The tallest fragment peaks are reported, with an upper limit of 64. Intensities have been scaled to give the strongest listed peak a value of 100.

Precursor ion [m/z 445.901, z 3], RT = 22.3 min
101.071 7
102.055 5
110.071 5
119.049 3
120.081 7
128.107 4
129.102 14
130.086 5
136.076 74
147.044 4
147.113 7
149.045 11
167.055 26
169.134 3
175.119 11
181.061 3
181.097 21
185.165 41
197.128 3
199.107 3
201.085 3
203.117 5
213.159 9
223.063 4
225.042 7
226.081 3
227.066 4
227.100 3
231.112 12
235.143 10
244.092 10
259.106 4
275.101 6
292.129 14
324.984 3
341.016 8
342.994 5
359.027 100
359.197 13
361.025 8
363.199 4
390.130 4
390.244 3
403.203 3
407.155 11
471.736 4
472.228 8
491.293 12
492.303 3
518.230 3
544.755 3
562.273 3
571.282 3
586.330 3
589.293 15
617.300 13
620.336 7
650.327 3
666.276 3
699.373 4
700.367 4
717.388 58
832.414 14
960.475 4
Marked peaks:
y1 +K	147.113
y3 +SR	390.244
y4 +T	491.293
y5 +E	620.336
y6 +P	717.388
y6^2	359.197
y7 +D	832.414
y8 +Q	960.475
y9^2 +Y	562.273
b2 +IV	213.159
y1-18	129.102
y1-17	130.086
y6-18	699.373
y6-17	700.367
y8-18^2	471.736
y8-17^2	472.228
a2	185.165
int. YQD	407.155
int. PETSR	571.282
Q immonium	101.071
E immonium	102.055
Y immonium	136.076
Assignment: IVYQDPETSRK
Confidence: 99%
Mods: none
Chemical formula: C58H94N16O20
Theoretical neutral mass: 1334.6830 Da
Protein: Inactive deaminase YJL070C (YJL070C, P40361)
Residues: 371-381
Species: Saccharomyces cerevisiae
Measured neutral mass: 1334.681 Da
Order taken from the database: I1-V2, S9-R10

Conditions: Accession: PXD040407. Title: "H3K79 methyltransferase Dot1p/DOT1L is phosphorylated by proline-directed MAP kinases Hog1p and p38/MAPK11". The sample was taken from Saccharomyces cerevisiae. Sample conditions: material: purified Dot1p protein (gel band). Proteolysis was carried out with trypsin. Instrument | Q Exactive HF.